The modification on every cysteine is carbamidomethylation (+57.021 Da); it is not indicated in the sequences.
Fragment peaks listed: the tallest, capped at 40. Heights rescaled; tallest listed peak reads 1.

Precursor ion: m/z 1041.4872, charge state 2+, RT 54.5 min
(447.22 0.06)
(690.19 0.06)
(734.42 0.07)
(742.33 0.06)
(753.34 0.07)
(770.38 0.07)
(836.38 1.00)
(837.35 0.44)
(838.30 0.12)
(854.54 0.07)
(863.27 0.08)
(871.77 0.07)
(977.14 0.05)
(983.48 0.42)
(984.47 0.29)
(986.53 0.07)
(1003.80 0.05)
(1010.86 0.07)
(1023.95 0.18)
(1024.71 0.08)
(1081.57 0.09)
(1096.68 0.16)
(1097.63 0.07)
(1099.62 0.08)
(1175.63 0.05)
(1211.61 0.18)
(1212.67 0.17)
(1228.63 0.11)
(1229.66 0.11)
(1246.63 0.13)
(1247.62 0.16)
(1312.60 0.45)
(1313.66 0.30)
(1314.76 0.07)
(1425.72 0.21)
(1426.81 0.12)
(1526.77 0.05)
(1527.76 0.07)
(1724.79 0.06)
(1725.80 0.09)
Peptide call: GEGNPTTLTDLFPYEGNEK
Probability: 99%
PTMs: none; Molecular formula: C91H136N22O34; Calculated mass: 2080.9589 Da; Mass error: +0.4 ppm; Share of listed intensity explained: 78%; Backbone bonds with an ion: 9 of 18; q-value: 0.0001; Protein's organism: Trypanosoma brucei; Neutral mass: 2080.960 Da
Peak identities: 447.22 -> y4, 742.33 -> a8, 753.34 -> b8-NH3, 770.38 -> b8, 836.38 -> y7, 837.35 -> y7 isotope, 983.48 -> y8, 984.47 -> y8 isotope, 986.53 -> b10, 1081.57 -> b11-H2O, 1096.68 -> y9, 1097.63 -> y9 isotope, 1099.62 -> b11, 1211.61 -> y10, 1212.67 -> y10 isotope, 1228.63 -> b12-H2O, 1229.66 -> b12-H2O isotope, 1246.63 -> b12, 1312.60 -> y11, 1313.66 -> y11 isotope, 1425.72 -> y12, 1426.81 -> y12 isotope, 1526.77 -> y13, 1724.79 -> y15

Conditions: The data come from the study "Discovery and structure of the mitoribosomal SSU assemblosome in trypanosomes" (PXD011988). Taxon: Trypanosoma brucei brucei TREU927. Reduction (TCEP), alkylation (iodoacetamide), Lys-C and trypsin digestion, Sep-Pak tC18 cleanup; LC-MS/MS on LTQ Orbitrap Elite, 120,000 resolution MS1, ion trap fragmentation. Conditions of this sample: strain: TREU927; material: affinity-purified mitoribosomal small subunit assembly intermediate. The proteins had been digested by trypsin. The instrument was LTQ Orbitrap Elite. Fragment masses are of low resolution, good to about 0.5 m/z.